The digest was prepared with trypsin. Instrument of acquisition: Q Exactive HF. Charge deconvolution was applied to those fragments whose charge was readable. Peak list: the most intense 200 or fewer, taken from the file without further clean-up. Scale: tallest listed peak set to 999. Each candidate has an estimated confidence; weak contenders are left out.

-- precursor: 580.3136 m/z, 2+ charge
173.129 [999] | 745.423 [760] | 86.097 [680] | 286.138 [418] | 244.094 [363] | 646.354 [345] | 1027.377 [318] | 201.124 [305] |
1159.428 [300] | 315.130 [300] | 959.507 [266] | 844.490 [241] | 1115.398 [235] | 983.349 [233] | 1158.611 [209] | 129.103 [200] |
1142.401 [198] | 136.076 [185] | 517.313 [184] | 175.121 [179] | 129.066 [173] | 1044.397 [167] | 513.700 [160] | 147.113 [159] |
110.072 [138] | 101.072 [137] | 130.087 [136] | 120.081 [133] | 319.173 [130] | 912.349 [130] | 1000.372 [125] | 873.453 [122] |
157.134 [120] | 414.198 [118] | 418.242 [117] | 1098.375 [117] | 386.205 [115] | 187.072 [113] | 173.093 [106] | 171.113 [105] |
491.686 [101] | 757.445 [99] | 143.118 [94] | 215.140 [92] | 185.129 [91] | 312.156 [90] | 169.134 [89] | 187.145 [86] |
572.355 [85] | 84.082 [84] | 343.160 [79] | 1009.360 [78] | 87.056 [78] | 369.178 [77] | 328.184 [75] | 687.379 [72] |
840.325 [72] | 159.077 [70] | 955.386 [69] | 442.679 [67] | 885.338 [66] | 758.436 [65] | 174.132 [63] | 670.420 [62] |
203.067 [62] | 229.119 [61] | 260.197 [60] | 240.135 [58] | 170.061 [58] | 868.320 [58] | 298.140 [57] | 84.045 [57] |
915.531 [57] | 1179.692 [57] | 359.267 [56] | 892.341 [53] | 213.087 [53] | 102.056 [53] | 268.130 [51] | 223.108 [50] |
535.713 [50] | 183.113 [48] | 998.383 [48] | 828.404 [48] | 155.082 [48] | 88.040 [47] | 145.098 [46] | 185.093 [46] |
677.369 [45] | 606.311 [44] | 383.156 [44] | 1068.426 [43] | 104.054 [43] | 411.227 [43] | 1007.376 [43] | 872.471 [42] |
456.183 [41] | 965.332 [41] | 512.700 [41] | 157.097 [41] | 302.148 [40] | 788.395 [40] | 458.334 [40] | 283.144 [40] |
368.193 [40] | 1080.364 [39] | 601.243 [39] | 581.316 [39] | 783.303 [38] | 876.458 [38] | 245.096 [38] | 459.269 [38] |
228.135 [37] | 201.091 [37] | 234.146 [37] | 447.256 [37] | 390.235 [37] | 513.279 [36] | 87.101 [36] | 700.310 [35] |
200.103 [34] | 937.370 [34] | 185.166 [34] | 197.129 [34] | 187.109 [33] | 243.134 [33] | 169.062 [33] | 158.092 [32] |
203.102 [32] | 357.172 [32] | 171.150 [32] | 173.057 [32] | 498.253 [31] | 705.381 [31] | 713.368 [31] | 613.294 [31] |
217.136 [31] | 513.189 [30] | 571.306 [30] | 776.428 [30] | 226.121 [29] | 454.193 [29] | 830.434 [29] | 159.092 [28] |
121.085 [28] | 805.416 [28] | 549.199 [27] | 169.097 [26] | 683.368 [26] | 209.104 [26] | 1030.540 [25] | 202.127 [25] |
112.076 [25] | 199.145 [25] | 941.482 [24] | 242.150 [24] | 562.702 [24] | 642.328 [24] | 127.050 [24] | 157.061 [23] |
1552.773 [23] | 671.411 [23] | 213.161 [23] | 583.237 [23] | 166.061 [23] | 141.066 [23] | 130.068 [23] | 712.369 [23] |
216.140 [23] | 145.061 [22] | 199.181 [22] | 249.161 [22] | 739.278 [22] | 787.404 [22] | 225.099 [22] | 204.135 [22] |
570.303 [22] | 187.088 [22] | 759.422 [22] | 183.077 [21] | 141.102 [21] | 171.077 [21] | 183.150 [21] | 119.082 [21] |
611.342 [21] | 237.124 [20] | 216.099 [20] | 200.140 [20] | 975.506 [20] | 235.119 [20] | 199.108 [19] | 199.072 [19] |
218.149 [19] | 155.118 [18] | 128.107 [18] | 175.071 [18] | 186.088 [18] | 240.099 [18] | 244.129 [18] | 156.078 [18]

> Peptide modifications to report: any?
None.

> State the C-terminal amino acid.
K, lysine.

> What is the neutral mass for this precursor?
1158.613 Da, i.e. (m/z − 1.00728) × 2.

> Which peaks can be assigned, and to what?
Imm-K-NH3 (84.08) | Imm-L/I (86.10) | Imm-L/I isotope (87.10) | Imm-D (88.04) | y1-H2O (129.10) | y1-NH3 (130.09) | y1 (147.11) | a2 (173.13) | a2 isotope (174.13) | b2-H2O (183.11) | b2 (201.12) | b2 isotope (202.13) | y2 (260.20) | int(PDV) (312.16) | y3 (359.27) | int(PDVV) (411.23) | y4 (458.33) | prec-H2O^2 (571.31) | y6 (670.42) | y7 (757.45) | y8 (872.47) | y9-H2O (941.48) | y9 (959.51)

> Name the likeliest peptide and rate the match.
SLSDSPDVVIK
ID confidence: very high
Could also be: nothing close
Another precursor seems to contribute: GADAVVEVVGSR, charge 2, m/z 579.81; its peaks: b2 (129.07) | y1 (175.12) | b3 (244.09) | b4 (315.13) | y3 (319.17) | b5 (414.20) | y4 (418.24) | y5 (517.31) | y6 (646.35) | y7 (745.42) | y8 (844.49) | y9 (915.53)